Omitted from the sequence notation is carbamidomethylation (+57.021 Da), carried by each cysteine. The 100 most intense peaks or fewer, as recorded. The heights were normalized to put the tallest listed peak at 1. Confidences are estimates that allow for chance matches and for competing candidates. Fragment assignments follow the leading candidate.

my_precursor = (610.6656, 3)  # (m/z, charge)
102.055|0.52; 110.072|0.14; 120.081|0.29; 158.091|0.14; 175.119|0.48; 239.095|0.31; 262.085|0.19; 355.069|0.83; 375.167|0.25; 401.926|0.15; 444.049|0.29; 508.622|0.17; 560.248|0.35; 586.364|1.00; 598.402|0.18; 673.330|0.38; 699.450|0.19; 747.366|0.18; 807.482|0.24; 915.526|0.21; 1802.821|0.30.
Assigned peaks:
y1 +R 175.119
y6 586.364
y7 +L 699.450
y9 +SE 915.526
b2 +M[+15.9949]N 262.085
b3 +I 375.167
b5 +GQ 560.248
b6 +I 673.330
y1-NH3 158.091
immonium E 102.055
Potential peptides: {"M[+15.9949]NIGQILESELGLAGLR": "99%"}
Modifications: oxidation on M1 | Monoisotopic mass: 1828.9717 Da | Precursor error: +1.8 ppm | Share of listed intensity explained: 54% | Residues the ladder does not order: M1-N2, G4-Q5, L7-E8, S9-E10, G12-L16

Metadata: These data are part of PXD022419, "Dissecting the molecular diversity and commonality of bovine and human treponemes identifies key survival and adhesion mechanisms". Protein digestion was performed with trypsin. The experiment used Q Exactive as its mass spectrometer.